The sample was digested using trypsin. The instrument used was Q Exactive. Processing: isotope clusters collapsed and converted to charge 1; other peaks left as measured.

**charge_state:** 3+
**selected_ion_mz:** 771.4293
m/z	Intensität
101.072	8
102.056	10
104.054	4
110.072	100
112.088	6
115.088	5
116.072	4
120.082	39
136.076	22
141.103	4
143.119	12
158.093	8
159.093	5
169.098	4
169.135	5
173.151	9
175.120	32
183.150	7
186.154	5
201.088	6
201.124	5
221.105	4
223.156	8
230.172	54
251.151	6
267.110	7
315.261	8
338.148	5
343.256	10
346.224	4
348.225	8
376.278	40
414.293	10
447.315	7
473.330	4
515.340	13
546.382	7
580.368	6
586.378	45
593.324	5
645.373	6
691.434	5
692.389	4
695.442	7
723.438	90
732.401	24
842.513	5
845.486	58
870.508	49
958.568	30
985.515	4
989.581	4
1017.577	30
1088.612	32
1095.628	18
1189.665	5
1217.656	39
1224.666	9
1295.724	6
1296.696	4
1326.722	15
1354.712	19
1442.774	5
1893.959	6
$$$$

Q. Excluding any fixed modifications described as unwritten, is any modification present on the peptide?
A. Yes, modified as follows: a TMT 6/10/11-plex tag on the N-terminus.

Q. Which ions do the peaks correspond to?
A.
175.120	y1+
645.373	y6+
732.401	y7+
845.486	y8+
958.568	y9+
1095.628	y10+
1224.666	y11+
1295.724	y12+
1442.774	y13+
985.515	y18++
343.256	b1+
414.293	b2+
515.340	b3+
586.378	b4+
723.438	b5+
870.508	b6+
1017.577	b7+
1088.612	b8+
1217.656	b9+
1354.712	b10+
158.093	y1-NH3+
315.261	a1+
695.442	a5+
842.513	a6+
989.581	a7+
1189.665	a9+
1326.722	a10+
201.088	internal-AE
201.124	internal-LS
223.156	internal-HI-CO
251.151	internal-HI
267.110	internal-EH
338.148	internal-AEH
101.072	immonium Q
102.056	immonium E
110.072	immonium H
112.088	immonium R-NH3
120.082	immonium F
230.172	intact tag

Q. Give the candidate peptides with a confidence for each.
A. (tmt)-IATAHFFAEHILSQASALR
Estimated confidence: near certain, 99%
Close rivals: nothing close